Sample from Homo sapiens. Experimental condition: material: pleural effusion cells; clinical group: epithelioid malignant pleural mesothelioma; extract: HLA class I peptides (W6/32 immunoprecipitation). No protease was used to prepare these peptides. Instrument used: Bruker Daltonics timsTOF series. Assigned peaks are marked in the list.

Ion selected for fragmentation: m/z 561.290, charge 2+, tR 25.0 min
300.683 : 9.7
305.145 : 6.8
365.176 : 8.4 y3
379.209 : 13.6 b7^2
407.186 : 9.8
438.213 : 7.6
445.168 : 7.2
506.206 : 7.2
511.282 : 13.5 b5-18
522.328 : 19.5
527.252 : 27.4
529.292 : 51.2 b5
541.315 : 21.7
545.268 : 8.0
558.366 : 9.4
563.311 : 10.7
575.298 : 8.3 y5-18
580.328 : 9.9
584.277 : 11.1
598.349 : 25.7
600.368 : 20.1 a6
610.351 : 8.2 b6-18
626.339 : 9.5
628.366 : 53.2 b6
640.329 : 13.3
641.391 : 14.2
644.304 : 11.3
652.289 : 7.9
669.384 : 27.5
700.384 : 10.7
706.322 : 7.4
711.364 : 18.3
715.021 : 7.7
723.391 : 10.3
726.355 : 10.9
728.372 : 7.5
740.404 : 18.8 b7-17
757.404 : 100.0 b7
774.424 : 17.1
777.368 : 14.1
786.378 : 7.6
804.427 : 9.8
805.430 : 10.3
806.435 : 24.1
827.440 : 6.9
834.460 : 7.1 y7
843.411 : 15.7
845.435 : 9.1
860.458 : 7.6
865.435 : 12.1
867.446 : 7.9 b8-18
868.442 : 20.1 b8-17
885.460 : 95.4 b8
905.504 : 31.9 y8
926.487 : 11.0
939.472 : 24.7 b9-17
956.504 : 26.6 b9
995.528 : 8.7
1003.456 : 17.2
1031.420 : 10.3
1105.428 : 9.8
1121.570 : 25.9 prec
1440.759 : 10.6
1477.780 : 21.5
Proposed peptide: SEAKLVEQAF, 0.99
PTMs: none
Molecular formula: C50H80N12O17
Calculated mass: 1120.5764 Da
Explained intensity: 48%
Cleavages seen: 7 of 9
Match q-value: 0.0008
Source protein: Forkhead box protein K1 (FOXK1, P85037)
Residues: 385-394
Stretches of unproven order: S1-E2, K4-L5